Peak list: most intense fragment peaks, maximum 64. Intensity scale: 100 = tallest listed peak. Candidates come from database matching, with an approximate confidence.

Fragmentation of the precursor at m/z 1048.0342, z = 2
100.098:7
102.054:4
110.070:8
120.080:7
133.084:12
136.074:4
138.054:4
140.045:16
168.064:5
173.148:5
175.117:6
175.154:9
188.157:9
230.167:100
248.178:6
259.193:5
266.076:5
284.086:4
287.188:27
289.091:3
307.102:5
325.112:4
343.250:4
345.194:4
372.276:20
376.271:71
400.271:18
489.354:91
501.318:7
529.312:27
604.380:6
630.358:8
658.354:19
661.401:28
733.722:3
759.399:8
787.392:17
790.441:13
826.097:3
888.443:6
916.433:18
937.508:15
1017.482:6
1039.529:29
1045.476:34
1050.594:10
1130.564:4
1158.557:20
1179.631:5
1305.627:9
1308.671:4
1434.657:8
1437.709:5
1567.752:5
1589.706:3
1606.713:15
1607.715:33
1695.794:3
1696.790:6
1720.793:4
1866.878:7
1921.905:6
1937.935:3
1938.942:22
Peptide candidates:
  [TMT6plex]-GIEEEEELFEGDIK[TMT6plex] [0.90]
Mods: a TMT 6/10/11-plex tag on the N-terminus and a TMT 6/10/11-plex tag on K14
Chemical formula: C87[13C]8H149N17[15N]2O33
Calculated monoisotopic mass: 2094.0774 Da
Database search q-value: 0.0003
Taxon: Nematostella vectensis
Neutral mass: 2094.054 Da
Peak annotations: 230.167 (whole tag) | 489.354 (y(2)) | 376.271 (y(1)) | 1045.476 (b(7)) | 1039.529 (parent-NH3^2+) | 661.401 (y(4)) | 529.312 (b(3)) | 287.188 (b(1)) | 1158.557 (b(8)) | 372.276 (a(2)) | 658.354 (b(4)) | 916.433 (b(6)) | 400.271 (b(2)) | 787.392 (b(5)) | 1606.713 (b(12)) | 937.508 (y(6)) | 790.441 (y(5)) | 1050.594 (y(7)) | 1305.627 (b(9)) | 630.358 (a(4)) | 759.399 (a(5)) | 1434.657 (b(10)) | 120.080 (immonium F) | 501.318 (a(3)) | 1017.482 (a(7)) | 888.443 (a(6)) | 604.380 (y(3)) | 1179.631 (y(8)) | 1437.709 (y(10)) | 259.193 (a(1)) | 1130.564 (a(8)) | 1308.671 (y(9)) | 102.054 (immonium E) | 1695.794 (y(12))

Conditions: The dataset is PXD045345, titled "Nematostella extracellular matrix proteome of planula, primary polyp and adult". The sample was prepared from Nematostella vectensis. The sample: material: decellularized mesoglea (extracellular matrix). enzyme=trypsin. Which instrument? Q Exactive.